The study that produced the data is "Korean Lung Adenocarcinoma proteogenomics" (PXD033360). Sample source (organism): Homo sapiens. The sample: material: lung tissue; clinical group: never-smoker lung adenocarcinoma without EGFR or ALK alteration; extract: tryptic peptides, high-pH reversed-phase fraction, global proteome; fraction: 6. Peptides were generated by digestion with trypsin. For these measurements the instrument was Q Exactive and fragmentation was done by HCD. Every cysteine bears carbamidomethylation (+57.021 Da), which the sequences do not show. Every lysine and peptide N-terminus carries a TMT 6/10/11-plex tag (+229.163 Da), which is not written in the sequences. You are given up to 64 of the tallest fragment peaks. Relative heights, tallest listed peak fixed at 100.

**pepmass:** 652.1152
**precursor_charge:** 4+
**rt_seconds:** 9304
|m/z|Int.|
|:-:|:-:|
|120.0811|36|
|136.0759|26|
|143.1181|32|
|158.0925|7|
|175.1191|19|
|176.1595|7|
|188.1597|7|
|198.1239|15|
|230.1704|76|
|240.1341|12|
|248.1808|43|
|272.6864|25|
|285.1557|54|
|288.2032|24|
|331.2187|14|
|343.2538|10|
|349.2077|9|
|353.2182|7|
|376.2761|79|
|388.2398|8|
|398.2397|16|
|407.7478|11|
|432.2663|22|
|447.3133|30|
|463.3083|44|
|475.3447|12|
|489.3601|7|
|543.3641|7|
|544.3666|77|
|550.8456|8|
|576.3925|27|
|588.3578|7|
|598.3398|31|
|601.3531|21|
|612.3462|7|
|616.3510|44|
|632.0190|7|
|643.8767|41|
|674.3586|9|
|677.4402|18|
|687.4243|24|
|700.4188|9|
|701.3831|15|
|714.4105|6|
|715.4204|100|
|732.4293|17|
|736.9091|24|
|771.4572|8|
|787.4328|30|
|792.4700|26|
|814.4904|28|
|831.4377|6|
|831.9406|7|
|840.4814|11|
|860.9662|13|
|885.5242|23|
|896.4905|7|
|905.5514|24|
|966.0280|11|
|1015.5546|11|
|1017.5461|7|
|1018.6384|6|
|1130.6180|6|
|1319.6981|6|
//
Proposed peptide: TTPSVVAFTADGERLVGMPAK [0.99]
Molecular formula: C110[13C]8H195N27[15N]2O34S; Monoisotopic mass: 2604.4351 Da; Precursor mass error: -1.3 ppm; Intensity explained: 57%; Cleavages seen: 16 of 20; Source protein: Stress-70 protein, mitochondrial (HSPA9, P38646); Protein positions: 86-106; Measured neutral mass: 2604.432 Da; Order not fixed by the main ion series: P3-S4, A10-D11, G12-E13, L15-V16
Fragment assignments: 120.0811 (Imm-F), 230.1704 (tag ion), 272.6864 (y3^2+), 331.2187 (b1), 376.2761 (y1), 432.2663 (b2), 447.3133 (y2), 544.3666 (y3), 550.8456 (y8^2+), 588.3578 (a4), 598.3398 (b4-18), 616.3510 (b4), 643.8767 (y10^2+), 687.4243 (a5), 715.4204 (b5), 732.4293 (y5), 736.9091 (y12^2+), 787.4328 (y13^2+), 814.4904 (b6), 831.4377 (b14^2+), 831.9406 (b14^2+ iso1), 860.9662 (y14^2+), 885.5242 (b7), 896.4905 (y15^2+), 966.0280 (b17^2+), 1319.6981 (b11)